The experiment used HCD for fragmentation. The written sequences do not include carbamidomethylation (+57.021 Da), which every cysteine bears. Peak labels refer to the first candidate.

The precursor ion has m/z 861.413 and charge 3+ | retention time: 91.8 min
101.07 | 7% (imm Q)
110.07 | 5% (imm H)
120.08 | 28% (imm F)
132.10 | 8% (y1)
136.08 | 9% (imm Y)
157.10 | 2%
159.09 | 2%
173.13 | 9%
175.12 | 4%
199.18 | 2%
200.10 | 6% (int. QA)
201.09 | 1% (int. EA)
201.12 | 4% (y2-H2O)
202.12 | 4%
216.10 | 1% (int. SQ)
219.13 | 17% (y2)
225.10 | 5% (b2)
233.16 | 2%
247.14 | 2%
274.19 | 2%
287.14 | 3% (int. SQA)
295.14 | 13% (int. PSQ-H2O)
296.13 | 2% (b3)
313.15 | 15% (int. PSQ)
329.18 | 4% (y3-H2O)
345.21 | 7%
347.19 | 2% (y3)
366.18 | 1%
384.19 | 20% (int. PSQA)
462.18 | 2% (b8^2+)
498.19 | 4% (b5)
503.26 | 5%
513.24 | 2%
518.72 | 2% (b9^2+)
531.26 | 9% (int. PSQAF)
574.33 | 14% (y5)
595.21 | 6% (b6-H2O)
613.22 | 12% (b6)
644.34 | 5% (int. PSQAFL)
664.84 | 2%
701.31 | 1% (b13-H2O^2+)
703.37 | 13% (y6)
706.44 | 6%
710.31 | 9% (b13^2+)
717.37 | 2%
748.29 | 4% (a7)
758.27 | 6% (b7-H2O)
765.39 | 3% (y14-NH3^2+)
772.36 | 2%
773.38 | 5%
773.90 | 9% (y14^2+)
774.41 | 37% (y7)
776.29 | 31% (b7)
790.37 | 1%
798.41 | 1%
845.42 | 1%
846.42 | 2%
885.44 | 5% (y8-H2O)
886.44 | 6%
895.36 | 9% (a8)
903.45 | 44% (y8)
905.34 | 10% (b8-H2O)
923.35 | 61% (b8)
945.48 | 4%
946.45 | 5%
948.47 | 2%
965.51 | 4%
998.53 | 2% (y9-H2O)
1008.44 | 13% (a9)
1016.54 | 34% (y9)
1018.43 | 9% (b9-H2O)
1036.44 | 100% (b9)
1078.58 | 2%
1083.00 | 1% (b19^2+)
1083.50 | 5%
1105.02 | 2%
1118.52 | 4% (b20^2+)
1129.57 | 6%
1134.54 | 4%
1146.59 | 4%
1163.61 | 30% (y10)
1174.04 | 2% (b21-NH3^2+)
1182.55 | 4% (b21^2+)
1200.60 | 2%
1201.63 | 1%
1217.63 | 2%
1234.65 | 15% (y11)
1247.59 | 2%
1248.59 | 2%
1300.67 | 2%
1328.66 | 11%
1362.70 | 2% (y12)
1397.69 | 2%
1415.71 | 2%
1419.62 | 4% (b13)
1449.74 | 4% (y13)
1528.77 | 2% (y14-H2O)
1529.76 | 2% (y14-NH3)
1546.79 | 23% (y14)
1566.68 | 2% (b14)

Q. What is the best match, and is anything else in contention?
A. HSASDDYFIPSQAFLEAERAQSI
Confidence in the match: 99%
Not ruled out: none

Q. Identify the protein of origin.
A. SPARC-like protein 1 (SPARCL1, Q14515), residues 355 to 377.

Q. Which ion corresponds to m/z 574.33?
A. m/z 574.33, ion y5, the last 5 residues (RAQSI), charge 1+.